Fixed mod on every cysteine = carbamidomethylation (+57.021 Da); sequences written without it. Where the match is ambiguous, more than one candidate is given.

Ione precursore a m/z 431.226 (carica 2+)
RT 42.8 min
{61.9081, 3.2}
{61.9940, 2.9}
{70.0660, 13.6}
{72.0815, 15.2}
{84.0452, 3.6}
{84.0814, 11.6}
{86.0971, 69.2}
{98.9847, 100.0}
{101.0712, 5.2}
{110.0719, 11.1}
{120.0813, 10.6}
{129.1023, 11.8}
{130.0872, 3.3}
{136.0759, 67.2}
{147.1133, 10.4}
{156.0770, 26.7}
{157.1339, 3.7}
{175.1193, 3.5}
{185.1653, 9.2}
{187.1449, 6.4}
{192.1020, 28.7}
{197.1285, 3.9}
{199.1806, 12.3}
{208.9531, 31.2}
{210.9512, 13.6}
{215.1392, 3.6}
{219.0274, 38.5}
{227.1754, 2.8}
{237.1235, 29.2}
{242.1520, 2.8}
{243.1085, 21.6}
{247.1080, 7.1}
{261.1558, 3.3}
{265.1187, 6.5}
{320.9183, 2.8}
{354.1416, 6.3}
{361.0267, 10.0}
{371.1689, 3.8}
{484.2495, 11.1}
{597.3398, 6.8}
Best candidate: YTLLQSH - 0.99
Formula: C39H60N10O12
Matched intensity: 48%
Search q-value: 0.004
From protein: GH15894p (cg2736, Q9W0X1)
Protein positions: 305-311
Organism: Drosophila melanogaster
Specificity: one end was not made by the enzyme
Residues whose order the peaks leave open: Y1-T2
Fragment annotation:
ion	m/z
y1	156.0770
y2	243.1085
y3	371.1689
y4	484.2495
y5	597.3398
b2	265.1187
y3-NH3	354.1416
b2-H2O	247.1080
a2	237.1235
internal TL-CO	187.1449
internal TL-H2O	197.1285
internal LL-CO	199.1806
internal TL	215.1392
internal LL	227.1754
internal LQ	242.1520
imm. Q-NH3	84.0452
imm. L/I	86.0971
imm. Q	101.0712
imm. H	110.0719
imm. Y	136.0759

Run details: This sample is of Drosophila melanogaster origin. Sample details: material: flight muscle. Protease used: trypsin. Instrument: Q Exactive HF (fragmentation by HCD).